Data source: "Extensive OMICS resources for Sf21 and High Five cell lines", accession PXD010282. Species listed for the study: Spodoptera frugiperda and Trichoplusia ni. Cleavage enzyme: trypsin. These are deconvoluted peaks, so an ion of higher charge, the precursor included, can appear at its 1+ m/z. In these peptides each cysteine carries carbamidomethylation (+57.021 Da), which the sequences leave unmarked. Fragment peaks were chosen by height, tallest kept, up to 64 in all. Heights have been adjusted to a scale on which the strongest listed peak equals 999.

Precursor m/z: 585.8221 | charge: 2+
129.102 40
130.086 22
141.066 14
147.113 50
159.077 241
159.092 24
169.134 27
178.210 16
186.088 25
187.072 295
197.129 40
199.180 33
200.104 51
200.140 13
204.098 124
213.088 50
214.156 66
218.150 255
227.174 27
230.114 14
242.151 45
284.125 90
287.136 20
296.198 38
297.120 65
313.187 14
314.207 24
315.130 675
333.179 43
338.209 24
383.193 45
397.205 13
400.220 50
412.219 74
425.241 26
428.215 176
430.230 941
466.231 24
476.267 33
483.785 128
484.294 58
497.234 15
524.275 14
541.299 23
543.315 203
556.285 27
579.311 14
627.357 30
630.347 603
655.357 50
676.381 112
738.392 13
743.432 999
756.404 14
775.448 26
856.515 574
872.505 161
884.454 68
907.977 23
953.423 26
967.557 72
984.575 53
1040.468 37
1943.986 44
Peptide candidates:
  DAQILSLPDAK, probability 99%
Modifications: none | Chemical formula: C51H87N13O18 | Share of listed intensity explained: 83% | Bonds covered: 9 of 10 | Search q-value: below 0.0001 | Protein: Nidogen-1 isoform X1 (LOC113497286, A0A7E5VWB2) | Neutral mass: 1169.630 Da
Peak labels:
129.102,y1-H2O
130.086,y1-NH3
147.113,y1
159.077,a2
187.072,b2
199.180,internal-IL-CO
200.104,internal-AQ
200.140,y2-H2O
213.088,internal-PD
214.156,internal-QI-CO
218.150,y2
227.174,internal-IL
242.151,internal-QI
284.125,internal-PDA
287.136,a3
296.198,internal-ILS-H2O
297.120,b3-H2O
313.187,internal-AQI
314.207,internal-ILS
315.130,b3
333.179,y3
400.220,a4
412.219,y4-H2O
428.215,b4
430.230,y4
483.785,y9-H2O^2
524.275,b5-NH3
541.299,b5
543.315,y5
630.347,y6
743.432,y7
856.515,y8
984.575,y9